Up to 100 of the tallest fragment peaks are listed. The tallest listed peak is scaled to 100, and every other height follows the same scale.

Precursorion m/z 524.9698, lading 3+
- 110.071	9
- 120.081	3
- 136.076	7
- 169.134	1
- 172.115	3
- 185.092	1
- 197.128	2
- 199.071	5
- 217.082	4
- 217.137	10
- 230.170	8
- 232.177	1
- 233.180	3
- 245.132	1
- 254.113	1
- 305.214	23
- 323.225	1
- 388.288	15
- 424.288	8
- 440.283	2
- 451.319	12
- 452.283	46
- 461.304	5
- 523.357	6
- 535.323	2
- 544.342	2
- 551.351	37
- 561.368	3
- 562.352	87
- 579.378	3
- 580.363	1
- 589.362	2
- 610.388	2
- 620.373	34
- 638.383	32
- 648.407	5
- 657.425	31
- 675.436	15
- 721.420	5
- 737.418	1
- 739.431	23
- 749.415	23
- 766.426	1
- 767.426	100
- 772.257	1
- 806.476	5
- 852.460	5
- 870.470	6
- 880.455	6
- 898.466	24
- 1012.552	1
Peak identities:
m/z 451.319: y1
m/z 562.352: y2
m/z 675.436: y3
m/z 806.476: y4
m/z 452.283: b1
m/z 551.351: b2
m/z 638.383: b3
m/z 767.426: b4
m/z 898.466: b5
m/z 544.342: y2-18
m/z 657.425: y3-18
m/z 620.373: b3-18
m/z 749.415: b4-18
m/z 880.455: b5-18
m/z 424.288: a1
m/z 523.357: a2
m/z 610.388: a3
m/z 739.431: a4
m/z 870.470: a5
m/z 199.071: SE-18 internal
m/z 217.082: SE internal
m/z 217.137: ML-28 internal
m/z 245.132: ML internal
m/z 120.081: imm(F)
m/z 305.214: cleaved tag
Call: [TMTpro]-FVSEMLQ[Ammonia-loss]K[TMTpro] (medium)
Neutral mass: 1571.888 Da

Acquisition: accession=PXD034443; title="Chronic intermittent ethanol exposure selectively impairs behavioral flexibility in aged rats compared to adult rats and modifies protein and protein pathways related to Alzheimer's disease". Derived from Rattus norvegicus. Sample conditions: material: hippocampus; time: young adult (8 weeks old at start); tmt mix: ethanol gavage and water gavage rats; fraction: 15. Peptides were generated by digestion with trypsin. These spectra were measured on Q Exactive HF.